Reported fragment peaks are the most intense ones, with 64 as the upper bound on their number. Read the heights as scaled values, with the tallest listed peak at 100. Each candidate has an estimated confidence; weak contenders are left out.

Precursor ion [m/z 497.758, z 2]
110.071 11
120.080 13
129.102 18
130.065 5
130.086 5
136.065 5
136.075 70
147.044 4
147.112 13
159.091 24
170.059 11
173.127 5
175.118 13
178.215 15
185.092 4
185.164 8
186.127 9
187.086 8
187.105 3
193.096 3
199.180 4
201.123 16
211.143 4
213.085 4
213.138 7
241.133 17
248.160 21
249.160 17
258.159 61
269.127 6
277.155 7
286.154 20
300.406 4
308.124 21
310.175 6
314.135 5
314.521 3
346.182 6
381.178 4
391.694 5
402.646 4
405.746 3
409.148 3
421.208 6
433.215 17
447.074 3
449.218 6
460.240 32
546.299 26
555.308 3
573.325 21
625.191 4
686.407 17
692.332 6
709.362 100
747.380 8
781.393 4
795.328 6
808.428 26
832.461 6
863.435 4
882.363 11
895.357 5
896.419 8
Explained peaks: 136.075 [immonium Y]; 159.091 [immonium W]; 173.127 [internal LS-CO]; 175.118 [y1]; 201.123 [internal LS]; 249.160 [internal YL-CO]; 258.159 [a2]; 277.155 [internal YL]; 286.154 [b2]; 346.182 [y3]; 421.208 [internal YLSG]; 433.215 [y4]; 449.218 [b3]; 546.299 [y5]; 692.332 [y6-NH3]; 709.362 [y6]; 808.428 [y7]
Peptide: WVYLSGNR (near certain)
Monoisotopic mass: 993.5032 Da; Intensity explained: 52%; Backbone bonds with an ion: 6 of 7; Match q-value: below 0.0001; Measured neutral mass: 993.501 Da

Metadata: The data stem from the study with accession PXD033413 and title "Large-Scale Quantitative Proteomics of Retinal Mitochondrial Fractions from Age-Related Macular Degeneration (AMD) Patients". Sample organism: Homo sapiens. The sample: material: retinal pigment epithelium, organelle-enriched fraction; clinical group: no AMD (Minnesota Grading System stage 1). Enzyme used for proteolysis: trypsin. These spectra were measured on Orbitrap Fusion Lumos.